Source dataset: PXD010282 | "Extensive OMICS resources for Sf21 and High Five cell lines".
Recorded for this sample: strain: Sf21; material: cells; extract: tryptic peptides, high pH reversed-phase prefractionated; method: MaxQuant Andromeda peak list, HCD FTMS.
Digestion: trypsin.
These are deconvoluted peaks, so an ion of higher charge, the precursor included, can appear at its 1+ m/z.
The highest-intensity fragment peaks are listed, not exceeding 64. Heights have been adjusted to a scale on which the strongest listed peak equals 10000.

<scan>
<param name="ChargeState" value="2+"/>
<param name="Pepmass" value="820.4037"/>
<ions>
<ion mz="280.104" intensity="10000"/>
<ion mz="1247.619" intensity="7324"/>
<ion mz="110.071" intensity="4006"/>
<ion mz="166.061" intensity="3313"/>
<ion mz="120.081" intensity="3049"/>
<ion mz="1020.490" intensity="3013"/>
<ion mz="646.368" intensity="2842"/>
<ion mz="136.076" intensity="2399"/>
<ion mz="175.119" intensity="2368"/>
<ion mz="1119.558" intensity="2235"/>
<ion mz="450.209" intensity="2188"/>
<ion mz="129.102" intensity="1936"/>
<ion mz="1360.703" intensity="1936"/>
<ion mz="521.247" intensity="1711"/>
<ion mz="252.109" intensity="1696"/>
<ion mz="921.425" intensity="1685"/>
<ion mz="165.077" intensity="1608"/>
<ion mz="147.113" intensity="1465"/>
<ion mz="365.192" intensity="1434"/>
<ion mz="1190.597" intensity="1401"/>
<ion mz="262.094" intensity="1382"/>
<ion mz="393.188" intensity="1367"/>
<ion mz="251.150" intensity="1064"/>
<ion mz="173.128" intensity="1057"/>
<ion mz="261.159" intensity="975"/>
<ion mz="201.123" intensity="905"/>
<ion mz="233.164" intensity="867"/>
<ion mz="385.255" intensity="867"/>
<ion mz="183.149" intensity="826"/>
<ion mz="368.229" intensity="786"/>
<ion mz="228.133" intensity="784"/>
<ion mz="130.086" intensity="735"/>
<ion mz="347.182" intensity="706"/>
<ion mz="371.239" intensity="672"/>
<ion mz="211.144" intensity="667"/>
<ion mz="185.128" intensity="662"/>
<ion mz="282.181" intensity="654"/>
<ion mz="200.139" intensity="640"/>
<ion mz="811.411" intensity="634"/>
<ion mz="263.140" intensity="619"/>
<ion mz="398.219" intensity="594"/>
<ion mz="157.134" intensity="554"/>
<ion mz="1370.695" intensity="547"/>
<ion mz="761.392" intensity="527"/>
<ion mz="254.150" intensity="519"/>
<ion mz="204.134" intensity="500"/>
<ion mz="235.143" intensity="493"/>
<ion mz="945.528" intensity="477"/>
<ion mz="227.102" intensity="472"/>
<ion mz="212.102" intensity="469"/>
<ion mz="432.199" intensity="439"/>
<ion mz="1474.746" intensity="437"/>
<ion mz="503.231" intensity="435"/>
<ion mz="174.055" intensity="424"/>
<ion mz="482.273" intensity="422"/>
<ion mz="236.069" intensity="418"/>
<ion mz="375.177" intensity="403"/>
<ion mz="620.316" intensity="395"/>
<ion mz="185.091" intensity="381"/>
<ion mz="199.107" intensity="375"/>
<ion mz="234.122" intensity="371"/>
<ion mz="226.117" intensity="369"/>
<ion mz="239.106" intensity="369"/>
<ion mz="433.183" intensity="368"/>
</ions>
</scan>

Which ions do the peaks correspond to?
y1 +R (175.119); y3 +PL (385.255); y5 +FN (646.368); y6 +D (761.392); y7 +C(cam) (921.425); y8 +V (1020.490); y9 +V (1119.558); y10 +A (1190.597); y11 +G (1247.619); y12 +I (1360.703); y13 +N (1474.746); b1 +(fo)-H (166.061); b2 +N (280.104); b3 +I (393.188); b4 +G (450.209); b5 +A (521.247); b6 +V (620.316); y3-17 (368.229); y4-17 (482.273); b2-18 (262.094); b3-18 (375.177); b4-18 (432.199); b4-17 (433.183); b5-18 (503.231); a2 (252.109); a3 (365.192); int. PL-28 (183.149); int. NI-28 (200.139); int. PL (211.144); int. NP (212.102); int. NI (228.133); imm H (110.071); imm F (120.081)

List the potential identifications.
(fo)-HNIGAVVC(cam)DFNPLR (prob. 90%)

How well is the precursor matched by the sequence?
-0.5 ppm, based on a calculated m/z of 820.4041.

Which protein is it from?
Deoxyribodipyrimidine photo-lyase (LOC118282024, A0A9R0ETD8, Spodoptera frugiperda), residues 211 to 224; number of other genes with the same peptide: 1.